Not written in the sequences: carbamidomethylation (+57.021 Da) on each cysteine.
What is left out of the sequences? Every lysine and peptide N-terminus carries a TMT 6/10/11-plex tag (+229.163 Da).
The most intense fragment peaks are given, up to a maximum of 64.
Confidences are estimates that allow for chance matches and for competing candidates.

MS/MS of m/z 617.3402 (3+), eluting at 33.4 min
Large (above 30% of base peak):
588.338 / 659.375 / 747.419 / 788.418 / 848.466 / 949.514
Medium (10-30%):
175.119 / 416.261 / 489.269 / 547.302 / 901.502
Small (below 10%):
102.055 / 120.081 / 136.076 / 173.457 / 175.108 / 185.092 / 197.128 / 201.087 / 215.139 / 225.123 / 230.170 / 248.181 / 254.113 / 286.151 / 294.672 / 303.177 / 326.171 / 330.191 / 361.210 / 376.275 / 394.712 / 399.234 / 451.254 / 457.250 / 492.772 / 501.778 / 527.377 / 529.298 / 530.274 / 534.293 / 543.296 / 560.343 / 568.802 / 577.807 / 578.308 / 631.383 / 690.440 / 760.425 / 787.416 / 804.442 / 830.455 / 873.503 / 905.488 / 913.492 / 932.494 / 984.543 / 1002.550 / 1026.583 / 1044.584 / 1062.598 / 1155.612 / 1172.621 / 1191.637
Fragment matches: 175.119 [y1], 303.177 [y2], 416.261 [y3], 547.302 [y4], 747.419 [y6], 848.466 [y7], 949.514 [y8], 1062.598 [y9], 1191.637 [y10], 361.210 [b1], 489.269 [b2], 588.338 [b3], 659.375 [b4], 788.418 [b5], 901.502 [b6], 1002.550 [b7], 286.151 [y2-NH3], 399.234 [y3-NH3], 530.274 [y4-NH3], 830.455 [y7-H2O], 932.494 [y8-NH3], 1044.584 [y9-H2O], 984.543 [b7-H2O], 1172.621 [b9-H2O], 560.343 [a3], 631.383 [a4], 760.425 [a5], 873.503 [a6], 197.128 [internal LT-H2O], 201.087 [internal AE], 215.139 [internal LT], 102.055 [immonium E], 230.170 [tag ion]
Rank 1: MQVAELTTSLMLQR (confidence 99%)
PTMs: only the fixed ones | Bond coverage: 12 of 13 | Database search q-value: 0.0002 | Precursor neutral mass: 1848.999 Da | Stretches of unproven order: S9-L10

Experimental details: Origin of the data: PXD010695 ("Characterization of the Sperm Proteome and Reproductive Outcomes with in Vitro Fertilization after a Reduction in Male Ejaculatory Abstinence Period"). Sample source (organism): Homo sapiens. Sample conditions: material: sperm from semen; clinical group: normal. Protease: trypsin. MS2 spectra: HCD, acquired on Orbitrap Fusion.